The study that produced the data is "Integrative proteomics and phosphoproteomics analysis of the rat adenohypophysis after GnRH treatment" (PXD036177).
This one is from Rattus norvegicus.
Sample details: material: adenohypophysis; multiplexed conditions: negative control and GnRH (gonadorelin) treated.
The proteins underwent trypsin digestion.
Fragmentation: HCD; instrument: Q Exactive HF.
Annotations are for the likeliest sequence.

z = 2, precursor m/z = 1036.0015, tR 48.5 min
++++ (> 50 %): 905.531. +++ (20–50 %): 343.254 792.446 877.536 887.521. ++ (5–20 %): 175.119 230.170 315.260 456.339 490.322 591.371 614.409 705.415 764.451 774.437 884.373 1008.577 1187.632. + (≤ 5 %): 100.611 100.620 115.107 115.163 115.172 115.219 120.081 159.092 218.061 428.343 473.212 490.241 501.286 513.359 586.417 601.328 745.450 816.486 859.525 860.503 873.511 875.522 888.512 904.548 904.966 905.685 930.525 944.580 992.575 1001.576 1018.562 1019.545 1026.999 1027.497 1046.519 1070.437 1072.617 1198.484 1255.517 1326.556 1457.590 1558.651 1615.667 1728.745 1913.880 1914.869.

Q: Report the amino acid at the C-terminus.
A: The residue is arginine (R).

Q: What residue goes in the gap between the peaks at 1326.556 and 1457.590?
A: Spacing 131.034 -> methionine (M), residue mass 131.040.

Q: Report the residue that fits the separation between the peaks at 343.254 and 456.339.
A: Here the gap is 113.085, a match for leucine or isoleucine (L/I) with its residue mass of 113.084.

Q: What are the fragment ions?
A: 175.119: y1, 490.241: y3, 884.373: y6, 1070.437: y8, 1255.517: y11, 1326.556: y12, 1457.590: y13, 1558.651: y14, 1615.667: y15, 1728.745: y16, 343.254: b1, 456.339: b2, 513.359: b3, 614.409: b4, 745.450: b5, 816.486: b6, 873.511: b7, 930.525: b8, 1001.576: b9, 1187.632: b11, 473.212: y3-NH3, 315.260: a1, 428.343: a2, 586.417: a4, 1026.999: p-H2O++, 1027.497: p-NH3++, 120.081: Imm-F, 159.092: Imm-W, 230.170: whole tag

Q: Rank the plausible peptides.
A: (+229.16)-LLGTMAGGAADC(+57.02)SFWER
Certainty: 99%

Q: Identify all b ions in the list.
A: b1, b2, b3, b4, b5, b6, b7, b8, b9 and b11.

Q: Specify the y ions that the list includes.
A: y1, y3, y6, y8, y11, y12, y13, y14, y15 and y16.

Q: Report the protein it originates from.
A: Proteasome subunit beta type-5 (Psmb5, P28075), residues 100 to 116.

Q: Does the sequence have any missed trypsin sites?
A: No site was missed.